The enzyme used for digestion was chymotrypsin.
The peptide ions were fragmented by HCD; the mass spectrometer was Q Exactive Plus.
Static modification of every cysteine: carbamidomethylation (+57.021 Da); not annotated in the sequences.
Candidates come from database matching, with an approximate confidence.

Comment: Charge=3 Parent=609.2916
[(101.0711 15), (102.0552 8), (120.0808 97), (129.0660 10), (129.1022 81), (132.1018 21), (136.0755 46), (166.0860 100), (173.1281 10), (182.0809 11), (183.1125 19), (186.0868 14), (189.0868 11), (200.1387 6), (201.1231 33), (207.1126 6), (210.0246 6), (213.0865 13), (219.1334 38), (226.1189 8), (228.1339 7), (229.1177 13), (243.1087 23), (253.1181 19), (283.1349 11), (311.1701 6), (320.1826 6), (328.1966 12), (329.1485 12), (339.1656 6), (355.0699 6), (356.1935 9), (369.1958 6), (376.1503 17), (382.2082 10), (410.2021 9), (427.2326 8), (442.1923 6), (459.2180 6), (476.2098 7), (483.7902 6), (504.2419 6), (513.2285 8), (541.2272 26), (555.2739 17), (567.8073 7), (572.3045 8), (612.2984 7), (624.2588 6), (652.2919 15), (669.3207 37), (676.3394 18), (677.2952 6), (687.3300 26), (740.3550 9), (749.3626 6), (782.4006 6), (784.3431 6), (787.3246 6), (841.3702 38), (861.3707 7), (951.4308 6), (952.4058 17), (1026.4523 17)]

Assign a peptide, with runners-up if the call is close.
  EVKSENLGQGDKPDYF (prob. 99%)

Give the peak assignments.
imm(Q) = 101.0711, a1 = 102.0552, imm(F) = 120.0808, imm(Y) = 136.0755, y1 = 166.0860, GQ internal = 186.0868, NL-CO internal = 200.1387, a2 = 201.1231, PD internal = 213.0865, NL internal = 228.1339, b2 = 229.1177, GQG internal = 243.1087, y2 = 329.1485, LGQG internal = 356.1935, PDY internal = 376.1503, KSEN internal = 459.2180, y8-H2O 2+ = 476.2098, KPDY internal = 504.2419, y4 = 541.2272, b5-H2O = 555.2739, y5-NH3 = 652.2919, y5 = 669.3207, b6 = 687.3300, b14-H2O 2+ = 740.3550, b14 2+ = 749.3626, b7-H2O = 782.4006, y6 = 784.3431, y7 = 841.3702, y8-NH3 = 952.4058, y9 = 1026.4523